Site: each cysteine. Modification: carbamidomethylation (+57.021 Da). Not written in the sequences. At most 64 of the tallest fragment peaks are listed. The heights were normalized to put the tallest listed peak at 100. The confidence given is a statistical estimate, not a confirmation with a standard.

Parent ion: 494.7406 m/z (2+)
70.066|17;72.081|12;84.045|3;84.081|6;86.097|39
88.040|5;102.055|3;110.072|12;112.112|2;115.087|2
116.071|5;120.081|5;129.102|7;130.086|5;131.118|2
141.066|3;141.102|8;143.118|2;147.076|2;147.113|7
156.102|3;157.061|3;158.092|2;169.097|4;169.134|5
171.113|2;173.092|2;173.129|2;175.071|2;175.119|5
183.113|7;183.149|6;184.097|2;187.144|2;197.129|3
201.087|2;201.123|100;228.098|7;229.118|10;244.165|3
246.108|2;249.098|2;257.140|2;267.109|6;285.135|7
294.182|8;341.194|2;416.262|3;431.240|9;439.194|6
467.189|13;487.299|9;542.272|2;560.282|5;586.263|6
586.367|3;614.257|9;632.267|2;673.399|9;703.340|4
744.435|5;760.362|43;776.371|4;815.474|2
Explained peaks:
* 147.113 = y1
* 294.182 = y2
* 431.240 = y3
* 560.282 = y4
* 703.340 = y5
* 760.362 = y6
* 229.118 = b2
* 129.102 = y1-H2O
* 130.086 = y1-NH3
* 542.272 = y4-H2O
* 88.040 = a1
* 201.123 = a2
* 143.118 = int(LG-CO)
* 171.113 = int(LG)
* 173.092 = int(GE(+14.02)-CO)
* 201.087 = int(GE(+14.02))
* 249.098 = int(EH-H2O)
* 257.140 = int(HF-CO)
* 267.109 = int(EH)
* 285.135 = int(HF)
* 467.189 = int(GE(+14.02)EH)
* 84.045 = imm. E-H2O
* 84.081 = imm. K-NH3
* 86.097 = imm. L/I
* 102.055 = imm. E
* 110.072 = imm. H
* 120.081 = imm. F
Likeliest peptide: DLGE(+14.02)EHFK, strong, 90%
Chemical formula: C44H65N11O15 | Theoretical neutral mass: 987.4662 Da | Precursor error: +0.5 ppm | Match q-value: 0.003 | From protein: Albumin (ALB, P02769) | Protein positions: 37-44

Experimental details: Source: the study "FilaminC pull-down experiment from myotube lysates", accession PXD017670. Species listed for the study: Homo sapiens and Mus musculus. Experimental condition: strain: C2 myotubes; material: myotube lysate pull-down eluate (gel band). The proteins were cleaved with trypsin. Data were collected on Q Exactive. The software merged each recognised isotope cluster into one peak at charge 1.